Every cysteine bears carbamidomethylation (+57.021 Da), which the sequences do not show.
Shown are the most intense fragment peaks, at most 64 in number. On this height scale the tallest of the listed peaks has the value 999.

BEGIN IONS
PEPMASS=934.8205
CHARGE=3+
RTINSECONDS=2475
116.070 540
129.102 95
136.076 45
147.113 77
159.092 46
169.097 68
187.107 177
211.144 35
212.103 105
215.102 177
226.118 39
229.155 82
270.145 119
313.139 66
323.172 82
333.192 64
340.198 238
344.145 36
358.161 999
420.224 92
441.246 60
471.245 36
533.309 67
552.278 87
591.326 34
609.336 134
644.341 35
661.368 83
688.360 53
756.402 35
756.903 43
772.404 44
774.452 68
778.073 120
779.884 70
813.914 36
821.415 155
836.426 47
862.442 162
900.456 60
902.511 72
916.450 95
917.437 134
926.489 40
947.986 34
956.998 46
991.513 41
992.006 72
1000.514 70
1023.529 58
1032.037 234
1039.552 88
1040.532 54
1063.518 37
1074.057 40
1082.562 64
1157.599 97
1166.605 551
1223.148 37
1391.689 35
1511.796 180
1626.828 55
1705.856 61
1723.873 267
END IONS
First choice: EVEIPATPNKPN(deam)GGSTGLHQIQLSWK
Estimated probability: 0.99
Chemical formula: C124H196N34O40; Calculated mass: 2801.4348 Da; Error: +1.7 ppm; Matched intensity: 64%; Neutral mass: 2801.440 Da; Stretches of unproven order: E1-E3, P5-A6, P8-N9, G13-H19
What each peak is: 129.102 is y1-18, 147.113 is y1, 159.092 is imm. W, 169.097 is internal-PA, 211.144 is internal-IP, 212.103 is internal-PN, 270.145 is internal-PAT, 333.192 is y2, 340.198 is internal-PNK, 358.161 is b3, 420.224 is y3, 441.246 is internal-TPNK, 471.245 is b4, 533.309 is y4, 552.278 is internal-PNKPN(deam), 609.336 is internal-PATPNK, 644.341 is y5-17, 661.368 is y5, 756.402 is y14^2, 756.903 is y14^2 13C, 774.452 is y6, 813.914 is y15^2, 862.442 is y16^2, 902.511 is y7, 926.489 is y17^2, 1023.529 is y19-17^2, 1032.037 is y19^2, 1074.057 is y20-17^2, 1082.562 is y20^2, 1157.599 is y22-18^2, 1166.605 is y22^2, 1223.148 is y23^2, 1511.796 is y14, 1626.828 is y15, 1705.856 is y16-18, 1723.873 is y16

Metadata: The sample is from Prevotella intermedia ATCC 25611 = DSM 20706. Conditions of this sample: strain: ATCC 25611. The protein sample was treated with trypsin for digestion. What were the spectra measured on? Orbitrap Fusion Lumos.